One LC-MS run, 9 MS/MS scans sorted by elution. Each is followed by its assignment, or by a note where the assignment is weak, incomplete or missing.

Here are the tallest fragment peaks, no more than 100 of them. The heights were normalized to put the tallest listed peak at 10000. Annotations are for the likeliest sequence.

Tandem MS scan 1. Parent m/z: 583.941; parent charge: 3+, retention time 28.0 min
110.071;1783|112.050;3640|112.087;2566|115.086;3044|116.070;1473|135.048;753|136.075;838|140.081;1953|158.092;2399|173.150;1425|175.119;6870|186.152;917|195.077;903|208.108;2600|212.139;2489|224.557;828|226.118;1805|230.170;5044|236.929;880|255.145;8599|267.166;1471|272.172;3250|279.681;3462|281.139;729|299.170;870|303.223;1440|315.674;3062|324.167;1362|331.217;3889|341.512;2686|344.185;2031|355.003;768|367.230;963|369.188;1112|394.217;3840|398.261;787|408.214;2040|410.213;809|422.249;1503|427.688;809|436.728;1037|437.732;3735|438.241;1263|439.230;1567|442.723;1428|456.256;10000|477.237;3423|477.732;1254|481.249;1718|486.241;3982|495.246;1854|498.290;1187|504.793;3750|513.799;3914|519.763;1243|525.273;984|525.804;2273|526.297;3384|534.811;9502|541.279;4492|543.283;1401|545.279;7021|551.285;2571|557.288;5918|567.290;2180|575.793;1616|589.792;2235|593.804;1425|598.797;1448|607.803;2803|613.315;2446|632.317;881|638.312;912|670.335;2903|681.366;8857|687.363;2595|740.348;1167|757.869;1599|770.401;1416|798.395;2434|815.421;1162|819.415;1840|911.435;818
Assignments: 112.09 imm R-NH3, 158.09 y1-NH3+, 175.12 y1+, 230.17 tag ion, 255.15 y2-NH3+, 272.17 y2+, 315.67 b3++, 331.22 a1+, 344.19 b4++, 408.21 b5++, 438.24 y4-H2O+, 439.23 y4-NH3+, 442.72 b6-H2O++, 456.26 y4+, 486.24 b7-H3PO4++, 498.29 b2-NH3+, 551.29 parent-H3PO4+++, 567.29 y5-NH3+, 598.80 b9-H3PO4++, 613.32 b3-NH3+, 670.34 b4-NH3+, 681.37 y6+, 687.36 b4+, 798.40 b5-NH3+, 815.42 b5+
Best match: [+229.1629]-ERDGQSS[+79.9663]PQPSPR
Certainty: about even
Next best: [+229.1629]-ERDGQS[+79.9663]SPQPSPR (less likely)
Positional isomers that this scan does not fully resolve.

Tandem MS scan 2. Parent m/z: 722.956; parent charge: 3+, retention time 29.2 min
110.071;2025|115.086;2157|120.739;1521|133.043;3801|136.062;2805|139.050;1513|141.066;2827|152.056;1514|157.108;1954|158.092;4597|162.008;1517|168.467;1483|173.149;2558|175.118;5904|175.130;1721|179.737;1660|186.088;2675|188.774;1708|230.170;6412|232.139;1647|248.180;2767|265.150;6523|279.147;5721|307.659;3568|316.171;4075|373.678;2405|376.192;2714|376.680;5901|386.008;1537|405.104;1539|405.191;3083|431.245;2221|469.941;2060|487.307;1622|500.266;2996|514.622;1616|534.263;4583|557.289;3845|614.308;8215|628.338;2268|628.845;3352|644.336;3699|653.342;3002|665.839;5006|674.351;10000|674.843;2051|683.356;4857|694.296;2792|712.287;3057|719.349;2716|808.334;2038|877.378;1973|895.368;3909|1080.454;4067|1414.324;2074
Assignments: 133.04 imm C(cam), 157.11 y1-H2O+, 158.09 y1-NH3+, 175.12 y1+, 186.09 int(GAG), 230.17 tag ion, 232.14 y2+, 376.19 y4+, 431.25 b3+, 500.27 b4-H3PO4+, 534.26 y6+, 557.29 b5-H3PO4+, 614.31 b6-H3PO4+, 694.30 y7+, 712.29 b6+, 808.33 y8+, 895.37 y9+, 1080.45 y12+
Best match: [+229.1629]-SGGS[+79.9663]GGC[+57.0215]SGAGGASNC[+57.0215]GTGSGR
Certainty: almost certain
Next best: n/a
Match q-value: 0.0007

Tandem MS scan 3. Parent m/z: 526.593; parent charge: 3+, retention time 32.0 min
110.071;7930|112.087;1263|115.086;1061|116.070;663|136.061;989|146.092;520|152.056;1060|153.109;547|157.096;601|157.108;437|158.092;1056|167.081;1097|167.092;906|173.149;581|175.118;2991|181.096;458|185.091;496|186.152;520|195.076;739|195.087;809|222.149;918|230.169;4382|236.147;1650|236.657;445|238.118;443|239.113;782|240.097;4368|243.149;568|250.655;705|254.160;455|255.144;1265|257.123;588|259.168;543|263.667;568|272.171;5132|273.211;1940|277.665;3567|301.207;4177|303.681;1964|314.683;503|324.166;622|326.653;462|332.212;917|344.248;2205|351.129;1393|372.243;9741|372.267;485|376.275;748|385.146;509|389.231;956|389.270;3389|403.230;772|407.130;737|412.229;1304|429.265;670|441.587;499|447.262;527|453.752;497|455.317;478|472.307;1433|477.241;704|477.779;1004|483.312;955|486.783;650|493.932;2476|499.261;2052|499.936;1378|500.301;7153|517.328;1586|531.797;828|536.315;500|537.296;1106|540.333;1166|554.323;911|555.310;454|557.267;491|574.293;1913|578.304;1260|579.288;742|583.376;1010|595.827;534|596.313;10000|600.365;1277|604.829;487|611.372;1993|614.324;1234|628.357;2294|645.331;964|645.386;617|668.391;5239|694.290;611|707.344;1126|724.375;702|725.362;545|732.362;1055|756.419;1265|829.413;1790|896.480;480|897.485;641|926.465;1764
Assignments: 112.09 imm R-NH3, 157.11 y1-H2O+, 158.09 y1-NH3+, 175.12 y1+, 230.17 tag ion, 254.16 y2-H2O+, 255.14 y2-NH3+, 272.17 y2+, 273.21 a1+, 301.21 b1+, 344.25 a2+, 372.24 b2+, 412.23 y4-H3PO4+, 472.31 a3+, 493.93 parent-H3PO4+++, 499.26 y5-H3PO4+, 500.30 b3+, 596.31 y6-H3PO4+, 600.37 a4+, 628.36 b4+, 694.29 y6+, 724.38 y7-H3PO4+, 756.42 b5+
Best match: [+229.1629]-AAQQQQPSAS[+79.9663]PR
Certainty: almost certain
Next best: n/a

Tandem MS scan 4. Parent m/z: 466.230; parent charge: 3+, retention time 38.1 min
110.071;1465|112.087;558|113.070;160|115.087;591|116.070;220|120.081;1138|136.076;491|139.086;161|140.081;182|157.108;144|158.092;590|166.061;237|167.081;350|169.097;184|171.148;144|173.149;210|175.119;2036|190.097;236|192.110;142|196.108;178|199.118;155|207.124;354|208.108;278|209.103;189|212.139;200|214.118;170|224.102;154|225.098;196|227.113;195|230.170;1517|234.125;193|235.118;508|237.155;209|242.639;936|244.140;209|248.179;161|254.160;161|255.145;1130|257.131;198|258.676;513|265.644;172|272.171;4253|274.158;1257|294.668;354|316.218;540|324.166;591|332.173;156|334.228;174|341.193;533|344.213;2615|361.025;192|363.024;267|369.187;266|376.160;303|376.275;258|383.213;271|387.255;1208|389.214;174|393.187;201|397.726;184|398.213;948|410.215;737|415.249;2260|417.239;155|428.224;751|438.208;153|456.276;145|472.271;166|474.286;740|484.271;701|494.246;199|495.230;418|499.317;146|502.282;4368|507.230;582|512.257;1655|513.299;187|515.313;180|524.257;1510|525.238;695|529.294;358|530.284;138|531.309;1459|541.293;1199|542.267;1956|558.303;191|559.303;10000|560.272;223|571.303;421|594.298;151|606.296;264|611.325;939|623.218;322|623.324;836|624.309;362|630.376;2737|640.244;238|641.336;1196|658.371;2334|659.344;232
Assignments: 112.09 imm R-NH3, 157.11 y1-H2O+, 158.09 y1-NH3+, 175.12 y1+, 214.12 int(VN), 230.17 tag ion, 254.16 y2-H2O+, 255.15 y2-NH3+, 272.17 y2+, 316.22 a1+, 341.19 y3-H3PO4+, 344.21 b1+, 387.26 a2+, 415.25 b2+, 428.22 y4-H3PO4+, 474.29 a3+, 484.27 b3-H2O+, 502.28 b3+, 531.31 a4+, 541.29 b4-H2O+, 559.30 b4+, 623.22 y5-NH3+, 630.38 a5+, 640.24 y5+, 658.37 b5+
Best match: [+229.1629]-NASGVVNSS[+79.9663]PR
Certainty: almost certain
Next best: n/a
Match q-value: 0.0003

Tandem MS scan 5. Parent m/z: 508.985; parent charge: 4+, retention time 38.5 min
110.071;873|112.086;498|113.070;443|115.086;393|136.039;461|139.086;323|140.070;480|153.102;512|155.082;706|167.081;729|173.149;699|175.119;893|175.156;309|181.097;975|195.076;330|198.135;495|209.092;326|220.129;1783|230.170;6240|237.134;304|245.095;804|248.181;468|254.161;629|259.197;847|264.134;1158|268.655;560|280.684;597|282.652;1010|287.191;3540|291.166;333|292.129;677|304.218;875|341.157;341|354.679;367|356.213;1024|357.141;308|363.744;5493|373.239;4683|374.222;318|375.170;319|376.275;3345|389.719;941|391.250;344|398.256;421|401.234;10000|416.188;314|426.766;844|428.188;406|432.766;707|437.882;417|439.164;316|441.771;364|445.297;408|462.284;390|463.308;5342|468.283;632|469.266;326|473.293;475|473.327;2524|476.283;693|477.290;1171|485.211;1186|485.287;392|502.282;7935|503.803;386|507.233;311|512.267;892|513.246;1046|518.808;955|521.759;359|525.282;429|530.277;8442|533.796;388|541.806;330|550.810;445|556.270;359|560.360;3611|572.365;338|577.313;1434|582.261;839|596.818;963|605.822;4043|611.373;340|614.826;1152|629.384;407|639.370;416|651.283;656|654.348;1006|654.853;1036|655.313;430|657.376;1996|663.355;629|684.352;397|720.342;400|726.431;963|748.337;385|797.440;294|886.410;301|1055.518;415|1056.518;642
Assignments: 112.09 imm R-NH3, 155.08 int(PG), 230.17 tag ion, 259.20 a1+, 280.68 y3++, 287.19 b1+, 357.14 int(PGSD), 373.24 a2+, 376.28 y1+, 401.23 b2+, 416.19 int(GSDR), 445.30 y2-H2O+, 463.31 y2+, 502.28 a3+, 512.27 b3-H2O+, 513.25 b3-NH3+, 521.76 b8++, 530.28 b3+, 556.27 b9-H3PO4++, 560.36 y3+, 629.38 y4-H3PO4+, 684.35 b5+, 726.43 y5-H3PO4+, 886.41 b7+
Best match: [+229.1629]-GNEPGSDRS[+79.9663]PS[+79.9663]PSK[+229.1629]
Certainty: highly likely
Next best: n/a
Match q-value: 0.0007

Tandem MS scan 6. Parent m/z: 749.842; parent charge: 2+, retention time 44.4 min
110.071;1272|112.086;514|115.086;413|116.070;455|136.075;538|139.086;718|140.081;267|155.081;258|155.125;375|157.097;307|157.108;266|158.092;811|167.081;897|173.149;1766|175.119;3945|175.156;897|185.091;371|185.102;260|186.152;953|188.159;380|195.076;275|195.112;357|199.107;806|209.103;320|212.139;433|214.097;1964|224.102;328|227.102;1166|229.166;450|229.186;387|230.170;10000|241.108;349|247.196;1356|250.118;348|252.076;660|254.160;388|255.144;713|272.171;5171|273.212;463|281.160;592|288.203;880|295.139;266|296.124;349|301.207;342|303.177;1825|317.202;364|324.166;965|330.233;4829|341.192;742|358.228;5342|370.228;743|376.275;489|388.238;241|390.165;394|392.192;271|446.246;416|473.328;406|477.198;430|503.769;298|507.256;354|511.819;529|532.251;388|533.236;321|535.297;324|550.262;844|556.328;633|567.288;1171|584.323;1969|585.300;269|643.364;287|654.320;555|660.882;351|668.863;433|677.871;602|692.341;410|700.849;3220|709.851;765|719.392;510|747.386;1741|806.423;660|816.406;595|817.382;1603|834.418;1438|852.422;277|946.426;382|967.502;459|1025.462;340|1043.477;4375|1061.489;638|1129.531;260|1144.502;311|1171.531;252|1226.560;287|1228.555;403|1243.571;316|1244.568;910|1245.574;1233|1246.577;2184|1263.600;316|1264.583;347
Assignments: 112.09 imm R-NH3, 136.08 imm Y, 157.10 int(SP-CO), 157.11 y1-H2O+, 158.09 y1-NH3+, 167.08 int(SP-H2O), 175.12 y1+, 185.09 int(SP), 199.11 int(PE-CO), 227.10 int(PE), 230.17 tag ion, 254.16 y2-H2O+, 255.14 y2-NH3+, 272.17 y2+, 330.23 a1+, 341.19 y3-H3PO4+, 358.23 b1+, 390.17 int(PEY), 477.20 int(PEYS), 556.33 a3+, 584.32 b3+, 654.32 y6-H3PO4+, 700.85 parent-H3PO4++, 719.39 a4+, 747.39 b4+, 806.42 a5+, 816.41 b5-H2O+, 834.42 b5+, 946.43 y8-H3PO4+, 1043.48 b7-NH3+, 1129.53 b8-H3PO4+
Best match: [+229.1629]-QPEYSPES[+79.9663]PR
Certainty: almost certain
Next best: n/a

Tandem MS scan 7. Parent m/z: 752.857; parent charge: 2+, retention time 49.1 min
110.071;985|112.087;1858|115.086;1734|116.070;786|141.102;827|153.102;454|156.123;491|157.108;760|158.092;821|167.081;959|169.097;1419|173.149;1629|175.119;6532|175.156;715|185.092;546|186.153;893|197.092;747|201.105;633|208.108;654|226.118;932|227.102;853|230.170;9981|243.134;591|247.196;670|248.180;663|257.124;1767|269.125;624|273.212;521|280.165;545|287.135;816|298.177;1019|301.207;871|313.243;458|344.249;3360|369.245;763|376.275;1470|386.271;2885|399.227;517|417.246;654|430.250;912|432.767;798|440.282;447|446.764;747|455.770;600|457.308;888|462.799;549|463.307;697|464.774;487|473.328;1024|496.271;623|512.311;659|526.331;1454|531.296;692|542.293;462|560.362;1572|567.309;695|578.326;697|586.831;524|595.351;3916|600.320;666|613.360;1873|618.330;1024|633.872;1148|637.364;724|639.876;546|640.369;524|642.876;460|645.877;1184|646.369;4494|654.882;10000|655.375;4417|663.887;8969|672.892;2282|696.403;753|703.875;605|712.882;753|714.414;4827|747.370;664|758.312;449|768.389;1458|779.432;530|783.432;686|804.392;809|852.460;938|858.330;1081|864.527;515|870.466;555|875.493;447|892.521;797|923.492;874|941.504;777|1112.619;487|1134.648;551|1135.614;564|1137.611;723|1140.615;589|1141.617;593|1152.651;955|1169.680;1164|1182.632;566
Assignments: 112.09 imm R-NH3, 157.11 y1-H2O+, 158.09 y1-NH3+, 175.12 y1+, 230.17 tag ion, 287.14 y2-NH3+, 386.27 b1+, 417.25 y3+, 440.28 b2-NH3+, 457.31 b2+, 526.33 b3-H3PO4+, 696.40 y6-H2O+, 703.88 parent-H3PO4++, 714.41 y6+, 783.43 y7-H3PO4+
Best match: [+229.1629]-RAS[+79.9663]S[+79.9663]PSLIER
Certainty: more likely than not
Next best: [+229.1629]-RAS[+79.9663]SPS[+79.9663]LIER (less likely)
Positional isomers that this scan does not fully resolve.

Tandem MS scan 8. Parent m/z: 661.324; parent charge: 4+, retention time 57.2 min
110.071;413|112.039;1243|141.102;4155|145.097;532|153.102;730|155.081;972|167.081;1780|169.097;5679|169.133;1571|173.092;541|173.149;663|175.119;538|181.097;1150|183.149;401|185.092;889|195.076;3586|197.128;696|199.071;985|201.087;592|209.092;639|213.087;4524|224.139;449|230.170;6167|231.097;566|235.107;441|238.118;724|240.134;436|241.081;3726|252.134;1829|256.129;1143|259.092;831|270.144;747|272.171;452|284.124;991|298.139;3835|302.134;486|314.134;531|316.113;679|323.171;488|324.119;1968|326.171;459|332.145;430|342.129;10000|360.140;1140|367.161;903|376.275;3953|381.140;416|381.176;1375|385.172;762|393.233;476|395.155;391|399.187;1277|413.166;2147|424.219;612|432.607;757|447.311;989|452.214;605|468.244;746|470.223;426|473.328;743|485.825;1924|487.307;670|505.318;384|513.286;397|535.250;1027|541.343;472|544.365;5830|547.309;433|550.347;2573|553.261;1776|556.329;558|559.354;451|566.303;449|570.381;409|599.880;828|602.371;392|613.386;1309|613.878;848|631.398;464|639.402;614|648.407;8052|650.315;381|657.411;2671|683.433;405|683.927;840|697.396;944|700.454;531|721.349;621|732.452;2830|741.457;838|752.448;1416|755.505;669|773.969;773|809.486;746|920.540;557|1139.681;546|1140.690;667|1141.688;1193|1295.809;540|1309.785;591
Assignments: 230.17 tag ion, 231.10 a2+, 240.13 int(APA), 241.08 b2-H2O+, 252.13 int(TAP-H2O), 259.09 b2+, 270.14 int(TAP), 284.12 int(ETA-H2O), 298.14 int(PAE), 302.13 int(ETA), 326.17 int(PVE), 332.15 a3+, 342.13 b3-H2O+, 360.14 b3+, 376.28 y1+, 399.19 int(ETAP), 413.17 b4-H2O+, 447.31 y2+, 470.22 int(PAETA), 485.83 y5-H3PO4++, 544.37 y3+, 550.35 y6-H3PO4++, 599.88 y7-H3PO4++, 613.39 y4-H3PO4+, 648.41 y8-H3PO4++, 683.93 y9-H3PO4++, 697.40 y8++, 732.45 y10-H3PO4++, 1295.81 y8-H3PO4+
Best match: [+42.0106]-SETAPAETAT[+79.9663]PAPVEK[+229.1629]S[+79.9663]PAK[+229.1629]
Certainty: more likely than not
Next best: [+42.0106]-SETAPAET[+79.9663]ATPAPVEK[+229.1629]S[+79.9663]PAK[+229.1629] (less likely)
Positional isomers that this scan does not fully resolve.

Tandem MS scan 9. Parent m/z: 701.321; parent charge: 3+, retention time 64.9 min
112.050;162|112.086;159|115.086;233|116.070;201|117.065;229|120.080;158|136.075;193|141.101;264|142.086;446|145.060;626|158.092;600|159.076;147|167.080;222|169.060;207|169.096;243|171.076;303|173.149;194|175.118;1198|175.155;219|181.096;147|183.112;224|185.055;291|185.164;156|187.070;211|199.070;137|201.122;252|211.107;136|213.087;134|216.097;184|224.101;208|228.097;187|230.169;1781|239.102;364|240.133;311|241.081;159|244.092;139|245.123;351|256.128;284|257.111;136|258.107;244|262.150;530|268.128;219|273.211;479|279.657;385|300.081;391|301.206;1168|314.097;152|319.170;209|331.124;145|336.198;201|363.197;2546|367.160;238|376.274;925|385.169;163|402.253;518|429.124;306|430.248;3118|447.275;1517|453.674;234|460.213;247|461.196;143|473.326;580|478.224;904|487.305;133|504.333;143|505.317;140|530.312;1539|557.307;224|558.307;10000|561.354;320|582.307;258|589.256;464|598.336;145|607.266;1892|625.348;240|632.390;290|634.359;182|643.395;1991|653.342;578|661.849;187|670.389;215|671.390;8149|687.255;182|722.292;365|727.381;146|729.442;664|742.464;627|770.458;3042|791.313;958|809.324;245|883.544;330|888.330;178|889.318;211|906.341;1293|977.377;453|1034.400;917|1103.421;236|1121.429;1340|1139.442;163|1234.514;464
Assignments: 112.09 imm R-NH3, 117.07 int(SG-CO), 145.06 int(SG), 158.09 y1-NH3+, 159.08 int(AD-CO), 175.12 y1+, 183.11 int(LS-H2O), 187.07 int(AD), 201.12 int(LS), 216.10 int(SGA), 230.17 tag ion, 244.09 int(GAD), 245.12 y2-NH3+, 258.11 int(EQ), 262.15 y2+, 273.21 a1+, 301.21 b1+, 331.12 int(SGAD), 363.20 y3+, 402.25 a2+, 430.25 b2+, 453.67 y8-H3PO4++, 460.21 y4-H2O+, 461.20 y4-NH3+, 478.22 y4+, 530.31 a3+, 558.31 b3+, 589.26 y5-H2O+, 607.27 y5+, 643.40 a4+, 671.39 b4+, 722.29 y6+, 742.46 a5+, 770.46 b5+, 791.31 y7-H3PO4+, 883.54 b6+, 906.34 y8-H3PO4+, 977.38 y9-H3PO4+, 1034.40 y10-H3PO4+, 1121.43 y11-H3PO4+, 1234.51 y12-H3PO4+
Best match: [+229.1629]-AEQLVLSGADS[+79.9663]DEDTSR
Certainty: almost certain
Next best: n/a

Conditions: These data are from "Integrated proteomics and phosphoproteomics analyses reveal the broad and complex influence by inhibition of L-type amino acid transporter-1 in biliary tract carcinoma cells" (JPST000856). Sample from Homo sapiens. Conditions of this sample: strain: HuCCT1; material: biliary tract cancer cells; extract: IMAC phosphopeptide enrichment. The protein sample was treated with trypsin for digestion. Analysis was carried out on Q Exactive.